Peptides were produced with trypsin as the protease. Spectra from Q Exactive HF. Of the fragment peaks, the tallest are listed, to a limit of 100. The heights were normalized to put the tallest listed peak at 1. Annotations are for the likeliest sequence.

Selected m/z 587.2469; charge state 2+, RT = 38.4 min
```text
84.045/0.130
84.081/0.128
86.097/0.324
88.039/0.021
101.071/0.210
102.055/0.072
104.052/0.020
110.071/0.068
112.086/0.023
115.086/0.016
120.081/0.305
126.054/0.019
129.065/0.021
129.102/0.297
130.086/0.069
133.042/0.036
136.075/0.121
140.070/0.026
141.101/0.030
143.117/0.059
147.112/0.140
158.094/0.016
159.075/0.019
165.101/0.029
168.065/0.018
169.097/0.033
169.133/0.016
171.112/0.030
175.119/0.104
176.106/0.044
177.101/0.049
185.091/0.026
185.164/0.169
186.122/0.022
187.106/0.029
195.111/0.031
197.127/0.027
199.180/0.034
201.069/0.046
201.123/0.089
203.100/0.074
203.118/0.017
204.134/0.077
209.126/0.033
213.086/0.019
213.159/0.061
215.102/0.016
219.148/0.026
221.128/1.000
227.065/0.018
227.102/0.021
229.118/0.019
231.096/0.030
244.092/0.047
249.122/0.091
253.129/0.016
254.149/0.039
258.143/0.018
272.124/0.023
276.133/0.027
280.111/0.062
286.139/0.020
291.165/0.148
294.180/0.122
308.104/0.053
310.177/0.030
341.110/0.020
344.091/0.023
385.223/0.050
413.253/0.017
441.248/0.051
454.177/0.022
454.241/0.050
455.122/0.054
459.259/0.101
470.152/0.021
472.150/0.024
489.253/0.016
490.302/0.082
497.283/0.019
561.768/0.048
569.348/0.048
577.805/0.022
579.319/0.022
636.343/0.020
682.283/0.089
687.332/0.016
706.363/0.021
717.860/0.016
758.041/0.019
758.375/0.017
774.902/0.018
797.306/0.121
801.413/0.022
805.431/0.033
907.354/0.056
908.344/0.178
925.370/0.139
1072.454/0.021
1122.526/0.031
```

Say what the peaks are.
m/z 147.112: y1
m/z 204.134: y2
m/z 291.165: y3
m/z 682.283: y5
m/z 797.306: y6
m/z 925.370: y7
m/z 249.122: b2
m/z 129.102: y1-H2O
m/z 130.086: y1-NH3
m/z 186.122: y2-H2O
m/z 187.106: y2-NH3
m/z 907.354: y7-H2O
m/z 908.344: y7-NH3
m/z 221.128: a2
m/z 472.150: int(QDC(nem))
m/z 84.045: immonium Q-NH3
m/z 84.081: immonium K-NH3
m/z 88.039: immonium D
m/z 101.071: immonium Q
m/z 120.081: immonium F
m/z 136.075: immonium Y

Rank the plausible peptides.
TFQDC(nem)YSGK
Confidence: confident

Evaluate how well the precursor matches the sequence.
The calculated m/z comes out at 587.2477, for an error of -1.3 ppm.

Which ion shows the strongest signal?
That peak, m/z 221.128, is a2: the first 2 residues (TF), charge 1+, minus CO.

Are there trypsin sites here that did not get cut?
Missed sites: 0.